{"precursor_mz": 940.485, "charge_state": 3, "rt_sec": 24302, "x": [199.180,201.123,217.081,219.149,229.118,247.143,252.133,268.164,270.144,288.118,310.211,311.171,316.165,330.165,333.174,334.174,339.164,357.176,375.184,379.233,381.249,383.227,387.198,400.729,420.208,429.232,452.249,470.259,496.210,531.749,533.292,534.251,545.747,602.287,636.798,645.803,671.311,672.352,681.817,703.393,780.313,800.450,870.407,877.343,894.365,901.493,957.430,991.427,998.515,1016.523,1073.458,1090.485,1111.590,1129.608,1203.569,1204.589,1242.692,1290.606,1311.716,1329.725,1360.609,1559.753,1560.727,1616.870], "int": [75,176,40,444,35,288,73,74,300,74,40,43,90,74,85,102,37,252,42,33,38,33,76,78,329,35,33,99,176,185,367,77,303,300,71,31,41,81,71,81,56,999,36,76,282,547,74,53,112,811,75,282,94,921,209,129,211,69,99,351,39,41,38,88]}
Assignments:
- 333.174: y3
- 420.208: y4
- 533.292: y5
- 703.393: y7
- 800.450: y8
- 400.729: y8++
- 901.493: y9
- 1016.523: y10
- 1129.608: y11
- 1242.692: y12
- 1329.725: y13
- 1616.870: y16
- 247.143: b2
- 334.174: b3
- 534.251: b5
- 894.365: b8
- 1090.485: b10
- 1203.569: b11
- 1290.606: b12
- 998.515: y10-H2O
- 1111.590: y11-H2O
- 1311.716: y13-H2O
- 316.165: b3-H2O
- 387.198: b4-H2O
- 877.343: b8-NH3
- 1073.458: b10-NH3
- 1360.609: b13-NH3
- 1560.727: b15-NH3
- 219.149: a2
- 201.123: int(IS)
- 217.081: int(DT)
- 229.118: int(ID)
- 268.164: int(PGI)
- 288.118: int(SAE)
- 310.211: int(PVI)
- 311.171: int(NPV)
- 330.165: int(IDT)
- 375.184: int(SSLS)
- 381.249: int(PGIL)
- 429.232: int(SIID)
Interpretation: FVSAEMDNPVISSLSIIDTPGILSGEK
Confidence: 99%
Could also be: none found
Elemental formula: C124H203N29O43S; Calculated mass: 2818.4310 Da; Explained intensity: 76%; Backbone bonds with an ion: 17 of 26; Protein: Uncharacterized protein (TRIADDRAFT_56433, B3RY44); Measured neutral mass: 2818.433 Da; Order not shown by the fragments: F1-V2, A4-E5, M6-N8, P9-V10, S13-L14, G21-I22, G25-K27

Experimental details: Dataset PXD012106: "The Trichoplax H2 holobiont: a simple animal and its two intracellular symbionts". Species: Trichoplax sp. H2. Digestion was done with trypsin. Tandem mass spectra were obtained on Q Exactive by means of HCD fragmentation.